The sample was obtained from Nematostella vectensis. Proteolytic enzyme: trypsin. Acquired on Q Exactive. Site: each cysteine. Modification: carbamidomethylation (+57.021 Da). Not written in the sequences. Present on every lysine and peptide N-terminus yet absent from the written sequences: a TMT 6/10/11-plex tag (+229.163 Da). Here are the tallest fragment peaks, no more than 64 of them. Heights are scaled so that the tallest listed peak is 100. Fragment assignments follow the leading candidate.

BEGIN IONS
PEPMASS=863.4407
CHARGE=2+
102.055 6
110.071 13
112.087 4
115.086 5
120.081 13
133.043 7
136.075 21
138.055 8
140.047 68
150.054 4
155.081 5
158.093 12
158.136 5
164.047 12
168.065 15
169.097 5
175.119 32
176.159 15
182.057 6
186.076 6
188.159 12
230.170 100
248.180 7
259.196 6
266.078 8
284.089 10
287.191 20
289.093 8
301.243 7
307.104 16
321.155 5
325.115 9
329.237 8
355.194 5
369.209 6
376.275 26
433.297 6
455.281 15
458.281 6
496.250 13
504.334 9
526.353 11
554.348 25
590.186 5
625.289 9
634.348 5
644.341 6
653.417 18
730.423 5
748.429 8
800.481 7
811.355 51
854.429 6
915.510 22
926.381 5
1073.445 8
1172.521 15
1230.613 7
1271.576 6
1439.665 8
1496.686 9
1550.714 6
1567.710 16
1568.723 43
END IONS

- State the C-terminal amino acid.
  Arginine (R)

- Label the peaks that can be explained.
  230.170 → cleaved tag
811.355 → y7
175.119 → y1
554.348 → b4
915.510 → b7
136.075 → imm Y
287.191 → b1
653.417 → b5
455.281 → b3
1172.521 → y10
496.250 → y4
120.081 → imm F
158.093 → y1-17
526.353 → a4
625.289 → y5
1073.445 → y9
1439.665 → y13
800.481 → b6
1230.613 → b10
854.429 → prec-18^2
259.196 → a1
1271.576 → y11
102.055 → imm E
321.155 → y2-17
926.381 → y8
112.087 → imm R-17

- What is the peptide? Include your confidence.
  GPAVVFDGEESAYR
Conf.: 0.99
Other possibilities: none

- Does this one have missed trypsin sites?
  It has none.

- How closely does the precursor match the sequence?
  The m/z should be 863.4359 in theory, so the error is +5.6 ppm.

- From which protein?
  dihydroxy-acid dehydratase (NEMVEDRAFT_v1g239399, A7RMM9), residues 407 to 420.